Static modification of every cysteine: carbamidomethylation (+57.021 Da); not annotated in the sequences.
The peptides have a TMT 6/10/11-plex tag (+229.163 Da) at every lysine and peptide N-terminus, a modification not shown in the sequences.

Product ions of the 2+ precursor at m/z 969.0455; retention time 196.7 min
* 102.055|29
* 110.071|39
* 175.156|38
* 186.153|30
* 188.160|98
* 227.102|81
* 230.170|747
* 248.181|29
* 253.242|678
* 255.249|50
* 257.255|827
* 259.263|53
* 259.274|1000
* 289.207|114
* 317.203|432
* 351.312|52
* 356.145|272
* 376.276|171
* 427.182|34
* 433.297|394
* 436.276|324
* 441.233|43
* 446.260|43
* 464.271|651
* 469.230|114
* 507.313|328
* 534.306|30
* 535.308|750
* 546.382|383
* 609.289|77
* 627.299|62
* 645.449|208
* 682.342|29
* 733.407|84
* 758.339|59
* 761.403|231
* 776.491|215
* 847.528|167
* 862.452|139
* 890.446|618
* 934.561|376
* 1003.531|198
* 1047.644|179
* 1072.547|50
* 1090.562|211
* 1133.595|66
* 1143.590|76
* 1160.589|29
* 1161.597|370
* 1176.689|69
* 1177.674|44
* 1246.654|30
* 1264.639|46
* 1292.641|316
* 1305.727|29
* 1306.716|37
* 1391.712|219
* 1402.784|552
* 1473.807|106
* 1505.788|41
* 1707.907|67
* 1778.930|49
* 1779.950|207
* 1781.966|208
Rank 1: SFAPEEISAMVLGK
P(correct): 99%
Formula: C82[13C]8H147N17[15N]2O25S
Calculated monoisotopic mass: 1936.0745 Da
Precursor error: +1.0 ppm
Observed mass: 1936.076 Da
Peak identities: [(102.06, "Imm-E"), (227.10, "internal PE"), (230.17, "intact tag"), (289.21, "a1"), (317.20, "b1"), (356.15, "internal PEE"), (376.28, "y1"), (427.18, "internal APEE"), (433.30, "y2"), (436.28, "a2"), (446.26, "b2-H2O"), (464.27, "b2"), (469.23, "internal PEEI"), (507.31, "a3"), (535.31, "b3"), (546.38, "y3"), (627.30, "internal PEEISA"), (645.45, "y4"), (733.41, "a5"), (761.40, "b5"), (776.49, "y5"), (847.53, "y6"), (862.45, "a6"), (890.45, "b6"), (934.56, "y7"), (1003.53, "b7"), (1047.64, "y8"), (1072.55, "b8-H2O"), (1090.56, "b8"), (1143.59, "b9-H2O"), (1161.60, "b9"), (1176.69, "y9"), (1264.64, "a10"), (1292.64, "b10"), (1305.73, "y10"), (1391.71, "b11"), (1402.78, "y11"), (1473.81, "y12")]

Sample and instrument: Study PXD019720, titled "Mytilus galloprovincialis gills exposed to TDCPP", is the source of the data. Source species: Mytilus galloprovincialis. Sample details: run type: fraction series; material: gills; mixed conditions: control, solvent control (acetone) and TDCPP 10 µg/L at 7 and 28 days; extract: high pH reversed-phase peptide fraction; fraction: fraction 7. Digestion protease: trypsin. Data acquired on LTQ Orbitrap Elite.